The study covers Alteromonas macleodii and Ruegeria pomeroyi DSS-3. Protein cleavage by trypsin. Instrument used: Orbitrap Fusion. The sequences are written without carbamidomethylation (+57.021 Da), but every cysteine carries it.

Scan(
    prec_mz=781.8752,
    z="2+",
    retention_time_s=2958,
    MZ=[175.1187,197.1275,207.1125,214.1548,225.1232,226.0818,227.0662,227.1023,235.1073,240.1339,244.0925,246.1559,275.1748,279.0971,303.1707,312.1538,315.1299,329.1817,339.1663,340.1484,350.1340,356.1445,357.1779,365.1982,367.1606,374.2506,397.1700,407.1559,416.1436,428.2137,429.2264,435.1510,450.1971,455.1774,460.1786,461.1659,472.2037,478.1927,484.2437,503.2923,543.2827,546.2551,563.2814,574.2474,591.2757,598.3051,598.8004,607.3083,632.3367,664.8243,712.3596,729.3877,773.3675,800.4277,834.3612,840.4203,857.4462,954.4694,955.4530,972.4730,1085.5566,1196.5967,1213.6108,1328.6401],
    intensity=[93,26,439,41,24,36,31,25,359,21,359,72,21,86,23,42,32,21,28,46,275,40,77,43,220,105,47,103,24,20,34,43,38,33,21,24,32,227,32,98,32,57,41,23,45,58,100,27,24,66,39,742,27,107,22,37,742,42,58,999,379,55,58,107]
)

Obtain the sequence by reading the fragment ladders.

In neutral form, the 2+ precursor at m/z 781.8752 has a mass of 1561.736 Da.

For the y series, read from the C-terminus and start from water plus a proton (19.018):
y1 175.1187: +156.1009 = R
y2 246.1559: +71.0372 = A
y3 374.2506: +128.0947 = K
y4 503.2923: +129.0417 = E
y5 632.3367: +129.0444 = E
y6 729.3877: +97.0510 = P
y7 800.4277: +71.0400 = A
y8 857.4462: +57.0185 = G
y9 972.4730: +115.0268 = D
y10 1085.5566: +113.0836 = L/I
y11 1213.6108: +128.0542 = Q
y12 1328.6401: +115.0293 = D
From the final y ion to the whole peptide (MH+): 234.10 = a gap that fits A + Y, or F + S, or H + P (order open)

b ladder as read from the N-terminus, with a proton (1.007) as the base:
b2 235.1073: +234.1000 = a gap that fits A + Y, or F + S, or H + P (order open)
b3 350.1340: +115.0267 = D
b4 478.1927: +128.0587 = Q
b5 591.2757: +113.0830 = L/I
b? 834.3612: +243.0855 = a gap that fits D + Q, or E + N, or G + W (order open)

Partial sequence: <234.1000>DQLDGAPEEKAR. Read L as L or I.

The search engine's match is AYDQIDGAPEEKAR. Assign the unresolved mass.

234.1000: AY, 234.100 by calculation
Total: 1561.737 Da calculated, 1561.736 Da from the precursor.

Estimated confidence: 99%
Peaks accounted for: 175.12 = y1; 246.16 = y2; 374.25 = y3; 503.29 = y4; 632.34 = y5; 729.39 = y6; 800.43 = y7; 857.45 = y8; 429.23 = y8^2; 972.47 = y9; 1085.56 = y10; 543.28 = y10^2; 1213.61 = y11; 607.31 = y11^2; 1328.64 = y12; 664.82 = y12^2; 235.11 = b2; 350.13 = b3; 478.19 = b4; 591.28 = b5; 834.36 = b8; 712.36 = y6-NH3; 840.42 = y8-NH3; 954.47 = y9-H2O; 955.45 = y9-NH3; 1196.60 = y11-NH3; 598.31 = y11-H2O^2; 598.80 = y11-NH3^2; 460.18 = b4-H2O; 461.17 = b4-NH3; 574.25 = b5-NH3; 207.11 = a2; 450.20 = a4; 563.28 = a5; 773.37 = prec-NH3^2; 227.10 = internal PE; 244.09 = internal DQ; 279.10 = internal YD; 329.18 = internal EKA; 356.14 = internal PEE; 357.18 = internal DQI; 407.16 = internal YDQ; 472.20 = internal DQID